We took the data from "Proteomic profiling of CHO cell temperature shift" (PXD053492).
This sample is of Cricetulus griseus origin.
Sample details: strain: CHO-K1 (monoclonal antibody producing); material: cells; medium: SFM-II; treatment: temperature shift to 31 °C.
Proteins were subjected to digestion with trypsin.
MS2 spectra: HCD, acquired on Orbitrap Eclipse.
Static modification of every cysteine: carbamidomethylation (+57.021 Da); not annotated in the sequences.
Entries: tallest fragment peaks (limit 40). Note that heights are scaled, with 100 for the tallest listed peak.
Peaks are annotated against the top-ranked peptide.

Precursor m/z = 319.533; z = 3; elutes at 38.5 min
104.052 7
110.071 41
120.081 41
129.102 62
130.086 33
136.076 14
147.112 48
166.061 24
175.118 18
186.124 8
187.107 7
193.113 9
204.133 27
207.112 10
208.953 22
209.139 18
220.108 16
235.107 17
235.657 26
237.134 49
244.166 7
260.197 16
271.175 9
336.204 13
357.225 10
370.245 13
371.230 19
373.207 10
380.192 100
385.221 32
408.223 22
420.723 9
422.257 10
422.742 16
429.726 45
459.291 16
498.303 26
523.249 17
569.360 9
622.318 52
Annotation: {"129.102": "y1-H2O", "130.086": "y1-NH3", "147.112": "y1", "193.113": "b3^2", "260.197": "y2", "357.225": "a3", "370.245": "y3-H2O", "371.230": "y3-NH3", "385.221": "b3", "422.257": "y7^2", "459.291": "y4", "498.303": "b4"}
Top hit: IRDLAQLK
Reliability: secure, 99%
Alternatives: none in contention
Mods: none
Monoisotopic mass: 955.5815 Da
Explained intensity: 31%
Cleavages seen: 5 of 7
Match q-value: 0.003
Observed mass: 955.577 Da